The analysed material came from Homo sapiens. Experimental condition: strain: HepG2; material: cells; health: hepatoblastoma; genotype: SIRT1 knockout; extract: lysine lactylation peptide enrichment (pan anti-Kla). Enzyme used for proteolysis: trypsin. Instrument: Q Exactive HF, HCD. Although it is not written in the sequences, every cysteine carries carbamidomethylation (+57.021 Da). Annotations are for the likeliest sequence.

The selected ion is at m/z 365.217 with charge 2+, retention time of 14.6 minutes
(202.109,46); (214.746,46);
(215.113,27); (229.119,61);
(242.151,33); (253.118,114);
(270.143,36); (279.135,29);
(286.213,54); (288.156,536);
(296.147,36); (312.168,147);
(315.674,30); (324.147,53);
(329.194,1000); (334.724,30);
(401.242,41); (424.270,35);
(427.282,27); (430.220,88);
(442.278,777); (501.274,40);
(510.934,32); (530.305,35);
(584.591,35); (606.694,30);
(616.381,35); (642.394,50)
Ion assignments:
mz,ion
215.113,y2-17
270.143,b3-18
288.156,b3
312.168,y3-17
329.194,y3
401.242,b4
424.270,y4-18
442.278,y4
642.394,y6
Rank 1: SLSLPGR
Reliability: fair
Observed mass: 728.419 Da